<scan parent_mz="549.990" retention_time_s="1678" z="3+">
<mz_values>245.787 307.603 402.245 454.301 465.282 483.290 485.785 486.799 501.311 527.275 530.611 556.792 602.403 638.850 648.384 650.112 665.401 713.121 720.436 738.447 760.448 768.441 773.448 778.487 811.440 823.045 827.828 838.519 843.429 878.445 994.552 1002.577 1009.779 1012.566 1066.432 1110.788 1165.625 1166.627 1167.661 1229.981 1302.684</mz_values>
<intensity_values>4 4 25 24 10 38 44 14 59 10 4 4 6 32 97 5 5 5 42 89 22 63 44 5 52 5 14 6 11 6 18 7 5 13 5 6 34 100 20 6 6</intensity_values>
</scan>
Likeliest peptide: LAGLKPGTVYFVQVR (90%)
Elemental formula: C78H126N20O19; Share of listed intensity explained: 44%; From protein: Cytokine receptor-like factor 1 (CRLF1, O75462); Organism: Homo sapiens; Neutral mass: 1646.948 Da
Annotation:
ion	m/z
y3	402.245
y4	501.311
y5	648.384
y6	811.440
y10	1165.625
b8	738.447
y11-NH3++	638.850
b8-H2O	720.436

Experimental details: Sample species: Homo sapiens. Protease for the digest: trypsin. Acquired on maXis.